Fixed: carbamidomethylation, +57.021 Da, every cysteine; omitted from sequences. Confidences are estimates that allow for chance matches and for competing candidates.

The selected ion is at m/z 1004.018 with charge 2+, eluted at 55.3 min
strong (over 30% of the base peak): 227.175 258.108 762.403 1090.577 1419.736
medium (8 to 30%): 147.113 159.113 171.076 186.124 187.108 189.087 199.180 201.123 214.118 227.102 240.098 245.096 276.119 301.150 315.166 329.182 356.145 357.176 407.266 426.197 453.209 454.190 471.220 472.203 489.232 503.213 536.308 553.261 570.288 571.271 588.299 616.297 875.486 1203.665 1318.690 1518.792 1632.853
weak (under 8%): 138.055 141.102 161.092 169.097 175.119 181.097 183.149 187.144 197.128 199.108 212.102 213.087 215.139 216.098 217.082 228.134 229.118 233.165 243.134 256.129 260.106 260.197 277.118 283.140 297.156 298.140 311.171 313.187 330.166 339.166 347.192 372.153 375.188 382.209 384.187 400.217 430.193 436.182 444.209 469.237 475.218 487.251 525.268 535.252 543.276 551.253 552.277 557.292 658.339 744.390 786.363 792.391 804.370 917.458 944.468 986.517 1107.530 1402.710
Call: TSSVNVTDISQLPEEFLK, probability 99%
Modified residues: none; Elemental formula: C88H143N21O32; Calculated monoisotopic mass: 2006.0208 Da; Explained intensity: 75%; Cleavages seen: 14 of 17; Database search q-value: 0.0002; Protein match: Mu-Gam protein, DNA end protection (RIL182_02279, C7GC36); Position in protein: 101-118
Fragment annotation: 762.403 = y_6+, 1419.736 = y_12+, 258.108 = b_3-H2O+, 1090.577 = y_9+, 214.118 = internal VN, 588.299 = b_6+, 875.486 = y_7+, 357.176 = b_4-H2O+, 356.145 = internal PEE, 1203.665 = y_10+, 301.150 = internal SVN, 1318.690 = y_11+, 1632.853 = y_14+, 616.297 = internal PEEFL, 407.266 = y_3+, 472.203 = b_5-NH3+, 503.213 = internal PEEF, 536.308 = y_4+, 227.102 = internal PE, 171.076 = b_2-H2O+, 276.119 = b_3+, 471.220 = b_5-H2O+, 147.113 = y_1+, 189.087 = b_2+, 329.182 = internal ISQ, 186.124 = internal VN-CO, 489.232 = b_5+, 1518.792 = y_13+, 571.271 = b_6-NH3+, 187.108 = internal SV, 201.123 = internal VT, 570.288 = b_6-H2O+, 159.113 = internal SV-CO, 315.166 = internal NVT, 216.098 = internal SQ, 260.197 = y_2+, 917.458 = b_9+, 430.193 = internal NVTD, 986.517 = y_8-NH3+, 744.390 = y_6-H2O+, 347.192 = a_4+, 444.209 = internal DISQ, 283.140 = internal SVN-H2O, 313.187 = internal VNV, 330.166 = internal TDI, 375.188 = b_4+, 169.097 = internal SV-H2O, 199.108 = internal PE-CO, 161.092 = a_2+, 229.118 = internal DI, 400.217 = internal SVNV, 297.156 = internal NVT-H2O, 311.171 = internal ISQ-H2O, 1402.710 = y_12-NH3+, 804.370 = b_8+, 277.118 = internal EF, 786.363 = b_8-H2O+, 217.082 = internal TD

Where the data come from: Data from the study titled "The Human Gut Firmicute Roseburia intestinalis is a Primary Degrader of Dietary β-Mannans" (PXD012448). The analysed material came from Roseburia intestinalis L1-82. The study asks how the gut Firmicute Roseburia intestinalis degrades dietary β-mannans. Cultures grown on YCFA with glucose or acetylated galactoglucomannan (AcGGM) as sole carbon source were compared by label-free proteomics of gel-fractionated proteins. Mid-exponential cultures; bead-beating lysis, TCA precipitation, SDS-PAGE cut into five slices, in-gel tryptic digestion, C18 ZipTip desalting; nanoLC-MS/MS on Q Exactive; MaxQuant label-free quantification. Sample details: strain: L1-82; genome: PRJNA30005; medium: YCFA with 0.5% acetylated galactoglucomannan; time: mid-exponential phase. Protein digestion was performed with trypsin. Precursors were fragmented using HCD; instrument: Q Exactive.